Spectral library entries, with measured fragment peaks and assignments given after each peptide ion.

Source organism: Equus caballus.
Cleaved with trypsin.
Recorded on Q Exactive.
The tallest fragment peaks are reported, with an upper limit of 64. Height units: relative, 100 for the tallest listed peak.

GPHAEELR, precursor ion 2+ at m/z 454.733
130.087 <2>
136.076 <7>
136.087 <3>
137.071 <3> "b2-H2O"
138.066 <4>
147.113 <5>
150.066 <4>
154.086 <6>
155.082 <13> "b2"
156.077 <3>
156.113 <4>
158.093 <15> "y1-NH3"
162.103 <2>
164.082 <3>
166.061 <6>
171.113 <2>
173.092 <4> "int(AE-CO)"
175.119 <42> "y1"
181.108 <15> "int(HA-CO)"
197.129 <2>
198.123 <3>
201.087 <8> "int(AE)"
203.139 <5>
207.124 <4> "int(PH-CO)"
209.103 <23> "int(HA)"
215.139 <3>
216.134 <5>
223.108 <3>
234.145 <2>
235.119 <12> "int(PH)"
246.135 <3>
248.150 <3>
251.103 <2>
257.103 <4>
259.092 <3> "int(EE)"
260.161 <2>
271.176 <11> "y2-NH3"
274.130 <58> "b3-H2O"
284.938 <2>
288.203 <68> "y2"
292.140 <20> "b3"
320.135 <7> "int(HAE-H2O)"
330.130 <10> "int(AEE)"
335.183 <4> "a4"
338.146 <4> "int(HAE)"
360.914 <3>
363.177 <5> "b4"
378.924 <6>
398.211 <7>
417.246 <15> "y3"
467.188 <8> "int(HAEE)"
492.221 <2> "b5"
528.279 <4> "y4-H2O"
546.289 <31> "y4"
580.272 <3>
586.228 <3>
599.314 <2> "y5-H2O"
600.297 <3> "y5-NH3"
617.326 <100> "y5"
621.264 <3> "b6"
737.358 <3> "y6-NH3"
754.385 <55> "y6"
763.411 <4>
873.420 <5>
Confidence: high